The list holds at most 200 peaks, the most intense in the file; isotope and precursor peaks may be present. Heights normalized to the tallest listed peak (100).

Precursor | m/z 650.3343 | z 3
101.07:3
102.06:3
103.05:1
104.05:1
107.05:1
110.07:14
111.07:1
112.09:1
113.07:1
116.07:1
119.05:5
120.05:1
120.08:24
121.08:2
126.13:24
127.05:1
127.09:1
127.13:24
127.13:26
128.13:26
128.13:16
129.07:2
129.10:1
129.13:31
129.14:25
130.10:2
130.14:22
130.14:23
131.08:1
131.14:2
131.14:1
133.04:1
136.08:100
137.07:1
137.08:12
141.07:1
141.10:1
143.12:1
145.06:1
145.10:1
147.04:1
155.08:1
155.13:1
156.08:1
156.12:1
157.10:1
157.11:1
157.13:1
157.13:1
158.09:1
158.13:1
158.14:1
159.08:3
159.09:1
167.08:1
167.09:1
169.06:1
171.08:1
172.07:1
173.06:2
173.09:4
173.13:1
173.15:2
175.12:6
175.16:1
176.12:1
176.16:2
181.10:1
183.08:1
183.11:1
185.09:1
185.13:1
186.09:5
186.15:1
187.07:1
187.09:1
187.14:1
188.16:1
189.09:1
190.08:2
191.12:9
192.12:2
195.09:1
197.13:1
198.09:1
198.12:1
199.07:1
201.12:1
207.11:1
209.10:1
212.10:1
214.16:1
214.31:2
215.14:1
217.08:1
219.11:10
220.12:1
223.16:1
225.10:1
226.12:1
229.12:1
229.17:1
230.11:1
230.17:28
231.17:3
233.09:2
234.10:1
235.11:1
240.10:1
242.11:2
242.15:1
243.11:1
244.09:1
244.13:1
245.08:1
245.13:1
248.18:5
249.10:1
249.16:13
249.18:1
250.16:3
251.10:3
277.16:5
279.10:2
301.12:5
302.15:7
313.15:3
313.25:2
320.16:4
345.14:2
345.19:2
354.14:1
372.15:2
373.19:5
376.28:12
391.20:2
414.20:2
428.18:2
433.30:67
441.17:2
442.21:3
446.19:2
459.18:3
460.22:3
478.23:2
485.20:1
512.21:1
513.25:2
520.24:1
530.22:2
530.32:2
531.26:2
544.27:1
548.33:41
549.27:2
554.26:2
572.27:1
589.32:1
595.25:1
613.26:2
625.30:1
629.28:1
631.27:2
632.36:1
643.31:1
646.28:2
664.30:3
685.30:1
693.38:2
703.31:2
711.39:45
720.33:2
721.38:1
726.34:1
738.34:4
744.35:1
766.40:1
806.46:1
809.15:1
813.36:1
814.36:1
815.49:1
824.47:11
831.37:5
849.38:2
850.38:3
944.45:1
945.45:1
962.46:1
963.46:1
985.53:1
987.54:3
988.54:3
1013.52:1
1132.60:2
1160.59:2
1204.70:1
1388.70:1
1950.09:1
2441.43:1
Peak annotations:
ion	m/z
y_1 +K[TMT6plex]	376.28
y_2 +G	433.30
y_3 +D	548.33
y_4 +Y	711.39
y_5 +I	824.47
y_6 +Y	987.54
b_2 +FA	219.11
b_3 +T	320.16
b_4 +A	391.20
b_5 +S	478.23
b_6 +A	549.27
b_7 +D	664.30
b_9 +GQ	849.38
b_10 +I	962.46
y_3-18	530.32
y_4-18	693.38
y_5-18	806.46
b_3-18	302.15
b_4-18	373.19
b_5-18	460.22
b_6-18	531.26
b_7-18	646.28
b_8-18	703.31
b_9-18	831.37
b_10-18	944.45
a_2	191.12
internal AS-28	131.08
internal AS-18	141.07
internal DG-28	145.06
internal AT-28	145.10
internal AT-18	155.08
internal GQ-28	158.09
internal AS	159.08
internal DG	173.06
internal AT	173.09
internal GQ	186.09
internal AD	187.07
internal ASA-18	212.10
internal QI-28	214.16
internal ATA-18	226.12
internal ASA	230.11
internal QI	242.15
internal ADG	244.09
internal ATA	244.13
internal IY-28	249.16
internal YD-28	251.10
internal IY	277.16
internal YD	279.10
internal DGQ	301.12
internal ASAD	345.14
internal ADGQ	372.15
internal DGQI	414.20
imm. Q	101.07
imm. F	120.08
imm. Y	136.08
tag ion	230.17
tag reporter	126.13
tag reporter	127.13
tag reporter	127.13
tag reporter	128.13
tag reporter	128.13
tag reporter	129.13
tag reporter	129.14
tag reporter	130.14
tag reporter	130.14
tag reporter	131.14
tag reporter	131.14
imm. F isotope	121.08
imm. Y isotope	137.08
internal GQ isotope	187.09
a_2 isotope	192.12
b_2 isotope	220.12
tag ion isotope	231.17
internal IY-28 isotope	250.16
b_10 isotope	963.46
y_6 isotope	988.54
Shortlist:
  FATASADGQIYIYDGK[TMT6plex], 0.99
Elemental formula: C86[13C]4H134N19[15N]O28
Calculated monoisotopic mass: 1947.9781 Da
Precursor mass error: +1.5 ppm
Bonds covered: 13 of 15
Protein match: WD repeat-containing protein 1 (WDR1, O75083)
Location: 204-219
Organism: Homo sapiens
Measured neutral mass: 1947.981 Da
Order not fixed by the main ion series: F1-A2, G8-Q9

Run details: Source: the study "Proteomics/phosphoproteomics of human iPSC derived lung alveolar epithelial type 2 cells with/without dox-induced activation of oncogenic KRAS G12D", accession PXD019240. Sample organism: Homo sapiens. Conditions of this sample: strain: iPSC line with NKX2-1 GFP and SFTPC tdTomato reporters; material: iPSC-derived alveolar epithelial type 2 cells; genotype: doxycycline-inducible KRAS G12D in AAVS1; extract: whole proteome; tmt mix: doxycycline vs vehicle. Digested with trypsin. Data were collected on Q Exactive HF-X. Processing: isotope clusters collapsed and converted to charge 1; other peaks left as measured.